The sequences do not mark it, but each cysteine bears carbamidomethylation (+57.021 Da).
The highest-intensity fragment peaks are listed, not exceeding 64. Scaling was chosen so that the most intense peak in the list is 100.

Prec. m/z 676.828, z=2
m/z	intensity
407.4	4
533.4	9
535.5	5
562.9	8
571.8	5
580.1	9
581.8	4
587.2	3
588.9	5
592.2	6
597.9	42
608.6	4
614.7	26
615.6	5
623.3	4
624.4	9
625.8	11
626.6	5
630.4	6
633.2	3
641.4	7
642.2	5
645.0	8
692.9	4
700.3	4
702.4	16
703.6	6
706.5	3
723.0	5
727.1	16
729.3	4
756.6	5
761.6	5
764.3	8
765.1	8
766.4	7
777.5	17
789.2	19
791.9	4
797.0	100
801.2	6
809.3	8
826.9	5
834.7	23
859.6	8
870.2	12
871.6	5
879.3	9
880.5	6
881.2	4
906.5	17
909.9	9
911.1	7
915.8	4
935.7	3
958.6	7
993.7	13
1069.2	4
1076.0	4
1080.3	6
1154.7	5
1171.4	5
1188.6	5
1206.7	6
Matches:
#1 ASNSSENQQFLK - very strong
PTMs: none
Molecular formula: C56H89N17O22
Calculated monoisotopic mass: 1351.6368 Da
Protein: MAP kinase-activating death domain protein (MADD, A0AAA9S059)
Marked peaks:
407.4,y3
535.5,y4
777.5,y6
906.5,y7
993.7,y8
597.9,y10++
1206.7,b11
1188.6,b11-H2O

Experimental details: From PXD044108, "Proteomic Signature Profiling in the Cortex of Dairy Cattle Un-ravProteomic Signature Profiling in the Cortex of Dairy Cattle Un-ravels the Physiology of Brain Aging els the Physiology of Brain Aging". Organism: Bos taurus. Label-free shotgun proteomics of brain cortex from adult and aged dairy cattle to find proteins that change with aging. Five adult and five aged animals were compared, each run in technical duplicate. Sample details: material: brain cortex; health: healthy; treatment: aged (16-24 years). Protein digestion was performed with trypsin. Fragmentation by CID; spectra measured on LTQ Orbitrap. Fragment m/z values are accurate only to about 0.5.